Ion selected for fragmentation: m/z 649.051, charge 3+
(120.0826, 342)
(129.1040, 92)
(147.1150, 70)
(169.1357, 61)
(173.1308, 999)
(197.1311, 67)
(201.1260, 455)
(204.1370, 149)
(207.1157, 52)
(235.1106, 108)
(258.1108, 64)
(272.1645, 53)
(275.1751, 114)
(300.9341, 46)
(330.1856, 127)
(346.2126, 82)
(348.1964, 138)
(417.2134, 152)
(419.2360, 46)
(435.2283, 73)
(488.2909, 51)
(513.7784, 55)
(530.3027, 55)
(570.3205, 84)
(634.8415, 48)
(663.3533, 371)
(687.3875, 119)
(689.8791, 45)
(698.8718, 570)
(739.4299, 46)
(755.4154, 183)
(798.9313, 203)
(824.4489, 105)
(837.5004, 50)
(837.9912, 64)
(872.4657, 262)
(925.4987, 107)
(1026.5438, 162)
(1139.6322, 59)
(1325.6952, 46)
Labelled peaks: y6-NH3 = 663.3533 | y1-H2O = 129.1040 | y1 = 147.1150 | b3 = 272.1645 | y14++ = 739.4299 | y13++ = 689.8791
Proposed peptide: SAIPVVGVLQLTSHPALDK, tentative

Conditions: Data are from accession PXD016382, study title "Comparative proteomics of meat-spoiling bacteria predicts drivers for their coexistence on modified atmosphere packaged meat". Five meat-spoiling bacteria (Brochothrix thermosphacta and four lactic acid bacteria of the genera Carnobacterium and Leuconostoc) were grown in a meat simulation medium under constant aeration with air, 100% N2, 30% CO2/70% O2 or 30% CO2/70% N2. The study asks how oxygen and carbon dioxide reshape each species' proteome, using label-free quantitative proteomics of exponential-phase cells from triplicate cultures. Experimental condition: material: bacterial cells; medium: meat simulation medium; time: exponential growth phase. Proteins were digested with trypsin. Spectra from Q Exactive HF-X, fragmentation method HCD.